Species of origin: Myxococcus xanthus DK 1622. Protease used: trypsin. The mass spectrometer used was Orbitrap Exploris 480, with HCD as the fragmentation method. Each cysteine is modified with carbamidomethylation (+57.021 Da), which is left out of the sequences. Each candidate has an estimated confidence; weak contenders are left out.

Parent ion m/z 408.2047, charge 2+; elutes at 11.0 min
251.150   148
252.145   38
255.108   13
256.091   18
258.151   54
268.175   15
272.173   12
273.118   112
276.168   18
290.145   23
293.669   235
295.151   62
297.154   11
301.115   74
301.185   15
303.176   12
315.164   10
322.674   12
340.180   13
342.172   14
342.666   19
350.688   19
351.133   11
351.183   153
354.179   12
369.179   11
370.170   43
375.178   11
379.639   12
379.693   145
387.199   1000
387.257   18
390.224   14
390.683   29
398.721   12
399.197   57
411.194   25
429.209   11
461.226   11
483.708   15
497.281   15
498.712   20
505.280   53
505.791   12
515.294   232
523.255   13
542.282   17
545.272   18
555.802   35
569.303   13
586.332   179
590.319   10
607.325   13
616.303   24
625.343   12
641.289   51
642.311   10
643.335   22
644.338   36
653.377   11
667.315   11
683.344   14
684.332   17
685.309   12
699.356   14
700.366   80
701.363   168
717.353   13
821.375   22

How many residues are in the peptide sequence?
7 residues in total.

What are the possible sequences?
1) QGDKPDR (prob. 85%)

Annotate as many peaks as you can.
387.199 -> y3, 515.294 -> y4, 273.118 -> a3, 301.115 -> b3, 399.197 -> parent-H2O++, 258.151 -> y4++, 641.289 -> b6, 370.170 -> y3-NH3, 290.145 -> y2, 497.281 -> y4-H2O, 429.209 -> b4

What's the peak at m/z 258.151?
Ion y4++ is the peak at m/z 258.151: the last 4 residues (KPDR), charge 2+.